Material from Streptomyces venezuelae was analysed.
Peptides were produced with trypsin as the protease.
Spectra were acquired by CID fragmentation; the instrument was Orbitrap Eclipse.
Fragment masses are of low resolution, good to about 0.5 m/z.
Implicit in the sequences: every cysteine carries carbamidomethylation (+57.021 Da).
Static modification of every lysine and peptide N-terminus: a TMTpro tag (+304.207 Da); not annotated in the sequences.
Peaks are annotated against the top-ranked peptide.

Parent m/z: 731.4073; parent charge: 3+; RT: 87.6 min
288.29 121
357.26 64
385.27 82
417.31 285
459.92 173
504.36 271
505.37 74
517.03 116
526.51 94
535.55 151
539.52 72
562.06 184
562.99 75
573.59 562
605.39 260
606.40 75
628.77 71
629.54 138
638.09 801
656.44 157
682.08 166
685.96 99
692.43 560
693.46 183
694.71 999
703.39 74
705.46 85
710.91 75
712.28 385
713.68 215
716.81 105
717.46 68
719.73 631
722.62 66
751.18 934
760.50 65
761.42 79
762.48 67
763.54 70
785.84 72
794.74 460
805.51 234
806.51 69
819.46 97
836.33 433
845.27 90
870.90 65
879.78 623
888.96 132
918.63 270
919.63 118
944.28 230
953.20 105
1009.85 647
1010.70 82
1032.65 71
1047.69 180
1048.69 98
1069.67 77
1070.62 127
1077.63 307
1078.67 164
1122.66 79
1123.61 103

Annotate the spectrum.
288.29  y2+
417.31  y3+
504.36  y4+
605.39  y5+
692.43  y6+
805.51  y7+
1047.69  y9+
819.46  b6+
1032.65  b8+
517.03  b8++
573.59  b9++
694.71  b11++
751.18  b12++
794.74  b13++
845.27  b14++
953.20  b16++
1009.85  b17++
836.33  b14-H2O++
879.78  b15-H2O++
944.28  b16-H2O++
459.92  y8++ or b7++
638.09  y11++ or b10++
918.63  y8+ or b7+
505.37  y4+ iso1
606.40  y5+ iso1
693.46  y6+ iso1
806.51  y7+ iso1
1048.69  y9+ iso1

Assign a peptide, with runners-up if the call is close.
#1 ALSDAGVNIELISTSEIR (prob. 0.99)

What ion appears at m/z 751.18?
The peak at m/z 751.18 belongs to b12++, i.e. the first 12 residues (ALSDAGVNIELI), charge 2+.

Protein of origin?
Aspartokinase (DEJ50_17645, A0A5P2D2I0), residues 371 to 388; the same sequence is also encoded elsewhere (other genes: 3).

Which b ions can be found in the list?
b6, b8, b9, b11, b12, b13, b14, b16 and b17.